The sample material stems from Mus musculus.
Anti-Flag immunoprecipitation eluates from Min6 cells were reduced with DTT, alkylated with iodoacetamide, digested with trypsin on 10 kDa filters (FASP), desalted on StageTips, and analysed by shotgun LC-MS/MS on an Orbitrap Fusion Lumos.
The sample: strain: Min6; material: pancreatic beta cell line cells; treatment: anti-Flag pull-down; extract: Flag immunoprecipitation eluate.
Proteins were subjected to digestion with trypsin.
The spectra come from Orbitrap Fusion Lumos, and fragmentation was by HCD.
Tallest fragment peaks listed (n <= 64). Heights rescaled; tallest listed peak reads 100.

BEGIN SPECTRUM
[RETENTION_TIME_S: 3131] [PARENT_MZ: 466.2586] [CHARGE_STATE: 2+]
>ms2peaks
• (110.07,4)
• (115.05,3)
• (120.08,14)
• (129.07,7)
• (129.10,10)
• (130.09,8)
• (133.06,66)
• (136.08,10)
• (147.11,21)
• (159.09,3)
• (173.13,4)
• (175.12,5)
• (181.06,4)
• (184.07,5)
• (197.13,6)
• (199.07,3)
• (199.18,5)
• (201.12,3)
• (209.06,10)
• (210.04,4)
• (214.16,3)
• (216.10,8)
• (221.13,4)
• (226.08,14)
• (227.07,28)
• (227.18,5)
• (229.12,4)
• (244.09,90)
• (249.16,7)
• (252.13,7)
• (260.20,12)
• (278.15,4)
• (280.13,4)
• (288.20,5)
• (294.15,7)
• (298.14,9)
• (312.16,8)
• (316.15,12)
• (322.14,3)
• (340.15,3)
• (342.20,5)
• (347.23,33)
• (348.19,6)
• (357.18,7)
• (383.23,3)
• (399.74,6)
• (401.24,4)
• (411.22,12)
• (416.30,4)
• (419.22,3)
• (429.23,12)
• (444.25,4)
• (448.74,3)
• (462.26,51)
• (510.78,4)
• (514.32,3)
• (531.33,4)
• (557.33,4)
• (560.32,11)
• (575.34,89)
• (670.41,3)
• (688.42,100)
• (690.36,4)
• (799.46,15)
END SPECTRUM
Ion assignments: 147.11 (y1+ +K) | 260.20 (y2+ +L) | 347.23 (y3+ +S) | 462.26 (y4+ +D) | 575.34 (y5+ +I) | 688.42 (y6+ +I) | 244.09 (b2+ +DQ) | 357.18 (b3+ +I) | 129.10 (y1-H2O+) | 130.09 (y1-NH3+) | 444.25 (y4-H2O+) | 557.33 (y5-H2O+) | 670.41 (y6-H2O+) | 799.46 (y7-NH3+) | 399.74 (y7-H2O++) | 226.08 (b2-H2O+) | 227.07 (b2-NH3+) | 340.15 (b3-NH3+) | 216.10 (a2+) | 173.13 (int. SL-CO) | 199.18 (int. II-CO) | 201.12 (int. SL) | 227.18 (int. II) | 229.12 (int. ID) | 298.14 (int. IDS-H2O) | 316.15 (int. IDS) | 342.20 (int. IID) | 429.23 (int. IIDS)
Likeliest peptide: DQIIDSLK
Confidence: confident, 99%
Lower-ranked matches: nothing close
Modified residues: none | Formula: C40H70N10O15 | Explained intensity: 69% | Backbone bonds with an ion: 6 of 7 | Protein's organism: Mus musculus | Precursor neutral mass: 930.503 Da | Order not fixed by the main ion series: D1-Q2